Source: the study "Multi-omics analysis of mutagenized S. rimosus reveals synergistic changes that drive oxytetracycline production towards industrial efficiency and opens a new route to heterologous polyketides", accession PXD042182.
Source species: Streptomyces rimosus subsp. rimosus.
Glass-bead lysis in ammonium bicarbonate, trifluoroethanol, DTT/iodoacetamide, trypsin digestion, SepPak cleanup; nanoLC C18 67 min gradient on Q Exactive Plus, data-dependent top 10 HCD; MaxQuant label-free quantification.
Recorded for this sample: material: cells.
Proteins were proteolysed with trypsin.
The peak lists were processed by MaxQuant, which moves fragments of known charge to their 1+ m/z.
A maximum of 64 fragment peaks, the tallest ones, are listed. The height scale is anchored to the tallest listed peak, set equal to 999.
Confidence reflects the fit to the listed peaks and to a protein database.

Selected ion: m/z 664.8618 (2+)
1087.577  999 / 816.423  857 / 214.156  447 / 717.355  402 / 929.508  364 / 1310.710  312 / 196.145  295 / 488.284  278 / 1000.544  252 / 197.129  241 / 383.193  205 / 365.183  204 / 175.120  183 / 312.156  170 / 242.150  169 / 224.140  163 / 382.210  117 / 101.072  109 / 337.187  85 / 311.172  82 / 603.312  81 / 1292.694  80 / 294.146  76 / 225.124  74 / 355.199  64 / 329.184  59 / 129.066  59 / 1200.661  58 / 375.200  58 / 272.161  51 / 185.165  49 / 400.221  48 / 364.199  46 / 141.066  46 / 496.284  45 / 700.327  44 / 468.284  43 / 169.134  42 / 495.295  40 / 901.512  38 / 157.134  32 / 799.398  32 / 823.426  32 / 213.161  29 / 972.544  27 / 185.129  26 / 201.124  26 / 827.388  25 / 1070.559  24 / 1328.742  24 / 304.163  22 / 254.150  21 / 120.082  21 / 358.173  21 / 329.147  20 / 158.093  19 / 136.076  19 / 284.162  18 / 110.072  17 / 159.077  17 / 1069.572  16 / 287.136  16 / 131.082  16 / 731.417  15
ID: QLSAIVNDLAER
Certainty: firm
PTMs: none | Calculated mass: 1327.7096 Da | Error: -0.4 ppm | Bond coverage: 11 of 11 | Protein match: DNA-directed RNA polymerase subunit beta' (rpoC, A0ABY3Z3N9) | Species: Streptomyces rimosus | Observed mass: 1327.709 Da
Interpreted peaks:
  101.072 a1
  131.082 internal-SA-CO
  141.066 internal-SA-H2O
  157.134 internal-AI-CO
  158.093 y1-NH3
  159.077 internal-SA
  175.120 y1
  185.129 internal-AI
  185.165 internal-IV-CO
  201.124 internal-LS
  213.161 internal-IV
  214.156 a2
  224.140 b2-H2O
  225.124 b2-NH3
  242.150 b2
  254.150 internal-LSA-H2O
  272.161 internal-LSA
  287.136 y2-NH3
  304.163 y2
  311.172 b3-H2O
  312.156 b3-NH3
  329.147 internal-VND
  329.184 b3
  358.173 y3-NH3
  375.200 y3
  382.210 b4-H2O
  383.193 b4-NH3
  400.221 b4
  488.284 y4
  495.295 b5-H2O
  603.312 y5
  700.327 y6-NH3
  717.355 y6
  799.398 y7-NH3
  816.423 y7
  823.426 b8-H2O
  929.508 y8
  1000.544 y9
  1069.572 y10-H2O
  1070.559 y10-NH3
  1087.577 y10
  1200.661 y11